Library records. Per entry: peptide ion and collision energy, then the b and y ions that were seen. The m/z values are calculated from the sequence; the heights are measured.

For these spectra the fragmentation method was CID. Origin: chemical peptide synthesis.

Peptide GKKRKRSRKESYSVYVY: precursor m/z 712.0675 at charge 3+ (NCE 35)
281.150:0.046 [y2]
314.219:0.001 [b3]
377.762:0.023 [b6++]
421.278:0.006 [b7++]
444.213:0.008 [y3]
470.320:0.028 [b4]
499.328:0.030 [b8++]
543.281:0.038 [y4]
563.376:0.193 [b9++]
569.277:0.015 [y9++]
598.415:0.068 [b5]
627.897:0.124 [b10++]
630.313:0.104 [y5]
647.327:0.041 [y10++]
671.413:0.033 [b11++]
690.843:0.520 [y11++]
752.945:0.039 [b12++]
754.516:0.014 [b6]
768.894:0.019 [y12++]
793.377:0.003 [y6]
796.461:0.024 [b13++]
832.941:0.046 [y13++]
841.548:0.002 [b7]
845.995:0.294 [b14++]
880.409:0.014 [y7]
910.992:0.067 [y14++]
927.526:1.000 [b15++]
975.039:0.013 [y15++]
977.061:0.445 [b16++]
997.649:0.002 [b8]
1009.451:0.008 [y8]
1039.087:0.010 [y16++]
1125.744:0.001 [b9]
1137.546:0.016 [y9]
1293.647:0.005 [y10]
1380.679:0.004 [y11]

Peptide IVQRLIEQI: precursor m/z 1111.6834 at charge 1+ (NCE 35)
341.218:0.009 [b3]
389.203:0.002 [y3]
497.319:0.093 [b4]
502.287:0.001 [y4]
610.404:0.039 [b5]
615.371:0.002 [y5]
723.488:0.072 [b6]
771.472:0.029 [y6]
852.530:0.671 [b7]
899.531:0.017 [y7]
980.589:0.156 [b8]
998.599:1.000 [y8]

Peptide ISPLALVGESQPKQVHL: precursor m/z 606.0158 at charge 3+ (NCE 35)
201.123:0.045 [b2]
269.161:0.008 [y2]
298.176:0.005 [b3]
312.695:0.001 [y5++]
361.221:0.010 [y6++]
368.229:0.002 [y3]
411.260:0.018 [b4]
425.251:0.023 [y7++]
468.767:0.020 [y8++]
482.297:0.036 [b5]
496.288:0.005 [y4]
561.799:0.235 [y10++]
595.381:0.040 [b6]
624.383:0.001 [y5]
667.875:0.165 [y12++]
694.450:0.064 [b7]
703.394:0.183 [y13++]
721.436:0.012 [y6]
724.909:0.008 [b14++]
751.471:0.014 [b8]
759.936:0.052 [y14++]
774.443:0.001 [b15++]
808.462:1.000 [y15++]
842.973:0.019 [b16++]
849.494:0.002 [y7]
851.978:0.096 [y16++]
880.514:0.005 [b9]
936.526:0.003 [y8]
967.546:0.010 [b10]
1065.569:0.001 [y9]
1095.604:0.003 [b11]
1122.590:0.001 [y10]
1320.752:0.001 [b13]

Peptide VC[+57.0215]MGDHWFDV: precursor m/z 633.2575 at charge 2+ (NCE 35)
233.113:0.092 [y2]
260.106:0.221 [b2]
352.164:0.011 [y5++]
380.182:0.027 [y3]
391.147:0.051 [b3]
409.677:0.006 [y6++]
438.188:0.007 [y7++]
443.670:0.015 [b7++]
448.168:0.024 [b4]
503.708:0.179 [y8++]
517.205:0.121 [b8++]
563.195:0.047 [b5]
566.261:0.143 [y4]
574.718:1.000 [b9++]
583.723:0.280 [y9++]
700.254:0.127 [b6]
703.320:0.045 [y5]
818.347:0.070 [y6]
875.368:0.289 [y7]
886.333:0.095 [b7]
1006.409:0.564 [y8]
1033.402:0.308 [b8]
1148.429:0.055 [b9]
1166.439:0.025 [y9]

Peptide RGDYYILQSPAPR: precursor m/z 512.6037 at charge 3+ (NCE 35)
165.082:0.001 [b3++]
172.108:0.003 [y3++]
175.119:0.021 [y1]
214.130:0.004 [b2]
220.634:0.106 [y4++]
246.614:0.007 [b4++]
264.150:0.107 [y5++]
272.172:0.090 [y2]
328.145:0.093 [b5++]
328.180:0.093 [y6++]
329.157:0.020 [b3]
343.209:0.053 [y3]
384.687:0.234 [b6++]
384.722:0.234 [y7++]
440.262:1.000 [y4]
441.229:0.771 [b7++]
441.264:0.771 [y8++]
492.220:0.083 [b4]
505.259:0.041 [b8++]
527.294:0.502 [y5]
548.775:0.441 [b9++]
597.301:0.015 [b10++]
604.327:0.010 [y10++]
632.820:0.057 [b11++]
655.283:0.570 [b5]
655.352:0.570 [y6]
661.841:0.005 [y11++]
681.346:0.018 [b12++]
690.351:0.012 [y12++]
768.367:0.797 [b6]
768.436:0.797 [y7]
881.452:0.206 [b7]
881.520:0.206 [y8]
1009.510:0.054 [b8]
1096.542:0.024 [b9]
1207.647:0.001 [y10]

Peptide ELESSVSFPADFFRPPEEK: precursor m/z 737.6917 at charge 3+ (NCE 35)
243.134:0.009 [b2]
276.155:0.009 [y2]
300.155:0.001 [y5++]
372.177:0.018 [b3]
378.206:0.005 [y6++]
405.198:0.004 [y3]
451.740:0.007 [y7++]
459.209:0.007 [b4]
502.251:0.004 [y4]
525.274:0.008 [y8++]
546.241:0.014 [b5]
582.788:0.012 [y9++]
599.304:0.035 [y5]
618.306:0.014 [y10++]
645.309:0.033 [b6]
666.833:0.414 [y11++]
732.341:0.001 [b7]
755.405:0.009 [y6]
783.883:1.000 [y13++]
833.417:0.365 [y14++]
855.412:0.004 [b15++]
876.933:0.207 [y15++]
879.409:0.005 [b8]
902.473:0.033 [y7]
903.938:0.023 [b16++]
920.449:0.278 [y16++]
968.460:0.007 [b17++]
976.462:0.017 [b9]
984.971:0.220 [y17++]
1032.981:0.004 [b18++]
1047.499:0.002 [b10]
1049.542:0.018 [y8]
1162.526:0.002 [b11]
1164.568:0.007 [y9]
1235.605:0.005 [y10]
1332.658:0.003 [y11]
1612.764:0.001 [b14]

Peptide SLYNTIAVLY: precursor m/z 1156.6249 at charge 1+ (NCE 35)
364.187:0.002 [b3]
465.271:0.002 [y4]
478.230:0.019 [b4]
578.355:0.031 [y5]
579.277:0.035 [b5]
679.403:0.007 [y6]
692.361:0.120 [b6]
763.398:0.127 [b7]
793.445:0.013 [y7]
862.467:0.843 [b8]
956.509:0.049 [y8]
975.551:1.000 [b9]
1069.593:0.009 [y9]

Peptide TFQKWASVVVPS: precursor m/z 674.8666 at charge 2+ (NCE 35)
203.103:0.236 [y2]
249.123:0.005 [b2]
302.171:0.113 [y3]
377.182:0.007 [b3]
381.700:0.001 [b6++]
401.239:0.054 [y4]
425.216:0.001 [b7++]
474.751:0.012 [b8++]
500.308:0.015 [y5]
505.277:0.019 [b4]
524.285:0.130 [b9++]
550.809:0.035 [y10++]
573.819:0.203 [b10++]
587.340:0.045 [y6]
622.345:0.131 [b11++]
624.343:0.011 [y11++]
658.377:0.017 [y7]
691.356:0.014 [b5]
762.393:0.098 [b6]
844.456:0.010 [y8]
849.425:0.027 [b7]
948.494:0.237 [b8]
972.551:0.010 [y9]
1047.562:0.281 [b9]
1100.610:0.012 [y10]
1146.631:1.000 [b10]
1243.683:0.001 [b11]

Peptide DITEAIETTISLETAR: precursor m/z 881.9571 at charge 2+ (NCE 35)
330.166:0.032 [b3]
347.204:0.099 [y3]
459.209:0.090 [b4]
476.246:0.456 [y4]
496.275:0.076 [y9++]
530.246:0.224 [b5]
560.796:0.055 [y10++]
589.330:0.582 [y5]
617.338:0.050 [y11++]
643.330:0.309 [b6]
676.362:1.000 [y6]
717.378:0.221 [y13++]
767.902:0.274 [y14++]
772.372:0.395 [b7]
789.446:0.421 [y7]
824.444:0.172 [y15++]
873.420:0.995 [b8]
890.494:0.276 [y8]
974.468:0.135 [b9]
991.542:0.338 [y9]
1087.552:0.050 [b10]
1120.584:0.507 [y10]
1174.584:0.336 [b11]
1233.668:0.131 [y11]
1287.668:0.178 [b12]
1304.706:0.112 [y12]
1416.710:0.194 [b13]
1534.796:0.048 [y14]
1588.795:0.017 [b15]

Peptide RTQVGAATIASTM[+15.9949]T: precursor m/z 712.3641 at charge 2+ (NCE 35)
258.156:0.011 [b2]
267.101:0.124 [y2]
368.149:0.089 [y3]
386.215:0.037 [b3]
393.217:0.005 [b8++]
449.759:0.007 [b9++]
455.181:0.222 [y4]
485.277:0.169 [b10++]
485.283:0.169 [b4]
526.218:0.455 [y5]
528.793:0.016 [b11++]
542.305:0.049 [b5]
579.317:0.051 [b12++]
613.342:0.172 [b6]
639.302:0.167 [y6]
652.835:0.344 [b13++]
684.379:0.279 [b7]
740.349:0.158 [y7]
785.426:0.215 [b8]
811.387:0.093 [y8]
882.424:0.027 [y9]
898.510:1.000 [b9]
939.445:0.107 [y10]
969.548:0.794 [b10]
1038.514:0.048 [y11]
1056.580:0.227 [b11]
1157.627:0.295 [b12]
1166.572:0.015 [y12]
1267.620:0.001 [y13]
1304.663:0.001 [b13]

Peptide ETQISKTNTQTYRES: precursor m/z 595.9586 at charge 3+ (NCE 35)
196.100:0.002 [y3++]
231.098:0.019 [b2]
235.092:0.012 [y2]
328.156:0.032 [y5++]
344.187:0.005 [b6++]
359.156:0.038 [b3]
391.194:0.067 [y3]
392.185:0.052 [y6++]
394.711:0.002 [b7++]
442.709:0.086 [y7++]
472.240:0.058 [b4]
499.731:0.038 [y8++]
502.256:0.064 [b9++]
550.254:0.071 [y9++]
554.257:0.197 [y4]
559.272:0.029 [b5]
566.286:0.051 [b10++]
614.302:0.283 [y10++]
616.810:0.011 [b11++]
655.305:0.417 [y5]
657.818:1.000 [y11++]
687.367:0.008 [b6]
698.341:0.007 [b12++]
714.360:0.650 [y12++]
776.392:0.035 [b13++]
778.389:0.343 [y13++]
783.363:0.126 [y6]
788.415:0.009 [b7]
828.913:0.003 [y14++]
840.913:0.048 [b14++]
884.411:0.109 [y7]
902.458:0.017 [b8]
998.454:0.011 [y8]
1003.505:0.008 [b9]
1099.501:0.005 [y9]
1131.564:0.002 [b10]

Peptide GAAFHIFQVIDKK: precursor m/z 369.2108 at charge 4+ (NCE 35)
129.066:0.041 [b2]
138.108:0.007 [y2++]
147.113:0.003 [y1]
168.444:0.001 [y4+++]
200.103:0.004 [b3]
201.467:0.003 [y5+++]
242.619:0.001 [b5++]
244.153:0.001 [y6+++]
252.163:0.003 [y4++]
275.208:0.015 [y2]
293.176:0.001 [y7+++]
299.161:0.001 [b6++]
301.697:0.002 [y5++]
330.871:0.007 [y8+++]
347.171:0.005 [b4]
372.695:0.002 [b7++]
376.557:0.011 [y9+++]
390.235:0.011 [y3]
425.580:0.075 [y10+++]
436.724:0.007 [b8++]
439.261:0.006 [y7++]
449.259:1.000 [y11+++]
472.938:0.018 [y12+++]
484.230:0.002 [b5]
486.259:0.010 [b9++]
495.803:0.012 [y8++]
503.319:0.011 [y4]
542.801:0.001 [b10++]
564.332:0.014 [y9++]
597.314:0.001 [b6]
600.314:0.008 [b11++]
602.387:0.004 [y5]
637.866:0.002 [y10++]
664.362:0.001 [b12++]
673.385:0.001 [y11++]
730.446:0.001 [y6]
744.383:0.003 [b7]
872.441:0.001 [b8]
877.514:0.001 [y7]
971.510:0.001 [b9]

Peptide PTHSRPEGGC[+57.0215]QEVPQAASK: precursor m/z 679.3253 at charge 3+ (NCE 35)
199.108:0.014 [b2]
212.103:0.002 [b4++]
234.145:0.035 [y2]
290.154:0.009 [b5++]
301.169:0.029 [y6++]
305.182:0.032 [y3]
336.167:0.016 [b3]
350.703:0.010 [y7++]
376.219:0.044 [y4]
403.201:0.028 [b7++]
415.224:0.002 [y8++]
423.199:0.012 [b4]
431.712:0.002 [b8++]
460.223:0.017 [b9++]
479.254:0.013 [y9++]
504.278:0.019 [y5]
540.238:0.090 [b10++]
559.269:0.057 [y10++]
579.300:0.161 [b5]
601.330:0.973 [y6]
604.267:0.203 [b11++]
616.290:0.073 [y12++]
668.789:0.445 [b12++]
680.812:0.002 [y13++]
700.399:0.265 [y7]
718.323:1.000 [b13++]
729.338:0.229 [y14++]
805.395:0.035 [b7]
807.389:0.151 [y15++]
829.441:0.170 [y8]
830.878:0.096 [b15++]
850.905:0.835 [y16++]
862.417:0.017 [b8]
866.397:0.141 [b16++]
901.916:0.292 [b17++]
945.432:0.116 [b18++]
957.500:0.063 [y9]
969.958:0.204 [y18++]
1079.469:0.023 [b10]
1117.531:0.008 [y10]
1174.552:0.008 [y11]
1207.527:0.006 [b11]
1231.574:0.033 [y12]
1336.570:0.002 [b12]
1435.638:0.037 [b13]
1457.669:0.009 [y14]

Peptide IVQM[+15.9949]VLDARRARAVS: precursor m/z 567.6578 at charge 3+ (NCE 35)
205.118:0.004 [y2]
213.160:0.071 [b2]
252.150:0.001 [y5++]
276.155:0.013 [y3]
330.201:0.024 [y6++]
341.218:0.050 [b3]
408.252:0.018 [y7++]
432.257:0.012 [y4]
443.770:1.000 [y8++]
488.254:0.047 [b4]
501.284:0.146 [y9++]
503.294:0.074 [y5]
521.789:0.022 [b9++]
557.826:0.051 [y10++]
587.322:0.048 [b5]
599.840:0.031 [b10++]
607.360:0.090 [y11++]
635.358:0.007 [b11++]
659.395:0.017 [y6]
680.878:0.114 [y12++]
700.406:0.030 [b6]
713.409:0.474 [b12++]
744.907:0.359 [y13++]
748.928:0.008 [b13++]
794.441:0.096 [y14++]
798.462:0.021 [b14++]
815.433:0.082 [b7]
815.496:0.082 [y7]
886.470:0.012 [b8]
886.533:0.012 [y8]
1042.571:0.003 [b9]